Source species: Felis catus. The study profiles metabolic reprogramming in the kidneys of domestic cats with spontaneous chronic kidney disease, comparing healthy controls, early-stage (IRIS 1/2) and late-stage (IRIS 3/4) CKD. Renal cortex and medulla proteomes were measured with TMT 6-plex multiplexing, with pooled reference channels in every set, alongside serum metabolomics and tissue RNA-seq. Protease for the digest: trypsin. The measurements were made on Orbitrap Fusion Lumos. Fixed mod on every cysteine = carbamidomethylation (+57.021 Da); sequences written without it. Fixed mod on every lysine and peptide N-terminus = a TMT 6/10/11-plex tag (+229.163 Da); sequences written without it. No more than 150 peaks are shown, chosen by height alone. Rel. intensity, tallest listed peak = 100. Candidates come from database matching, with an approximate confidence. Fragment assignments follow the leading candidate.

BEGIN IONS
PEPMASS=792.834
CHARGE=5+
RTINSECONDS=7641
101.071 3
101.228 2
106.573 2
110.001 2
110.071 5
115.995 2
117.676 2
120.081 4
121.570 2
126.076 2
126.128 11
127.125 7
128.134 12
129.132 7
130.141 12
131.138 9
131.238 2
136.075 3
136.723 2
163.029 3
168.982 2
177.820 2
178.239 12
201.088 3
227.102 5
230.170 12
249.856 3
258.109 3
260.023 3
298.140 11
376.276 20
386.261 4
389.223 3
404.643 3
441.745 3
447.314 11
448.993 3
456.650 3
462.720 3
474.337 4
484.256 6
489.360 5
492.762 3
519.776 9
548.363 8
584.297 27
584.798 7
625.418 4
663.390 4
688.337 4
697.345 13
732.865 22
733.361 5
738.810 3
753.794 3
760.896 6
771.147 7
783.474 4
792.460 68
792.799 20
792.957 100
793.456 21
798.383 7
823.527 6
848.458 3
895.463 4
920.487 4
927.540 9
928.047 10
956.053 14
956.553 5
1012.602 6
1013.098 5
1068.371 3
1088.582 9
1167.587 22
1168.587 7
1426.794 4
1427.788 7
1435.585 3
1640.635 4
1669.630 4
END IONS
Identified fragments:
mz,ion
376.28,y1
447.31,y2
548.36,y3
663.39,y4
920.49,y7
1088.58,y9
927.54,y14²⁺
956.05,y15²⁺
1012.60,y16²⁺
484.26,b7²⁺
519.78,b8²⁺
1167.59,b9
584.30,b9²⁺
697.35,b11²⁺
732.87,b12²⁺
798.38,b13²⁺
688.34,b11-H2O²⁺
1427.79,b23-NH3²⁺
201.09,internal-AE
227.10,internal-EP
258.11,internal-EGA
298.14,internal-AEP
101.07,imm Q
110.07,imm H
230.17,intact tag
126.13,reporter ion
127.13,reporter ion
128.13,reporter ion
129.13,reporter ion
130.14,reporter ion
131.14,reporter ion
584.80,b9²⁺ 13C
733.36,b12²⁺ 13C
928.05,y14²⁺ 13C
956.55,y15²⁺ 13C
1013.10,y16²⁺ 13C
1168.59,b9 13C
Likeliest peptide: VHVSEEGAEPEAMLQVLGPKPTLPAGAEDTAK via the M+1 peak [90%]
Mods: only the fixed ones | Formula: C166[13C]12H291N40[15N]3O55S | Explained intensity: 49% | Order taken from the database: V1-G7, P10-E11, L14-V16, P19-L23, P24-A25, G26-E28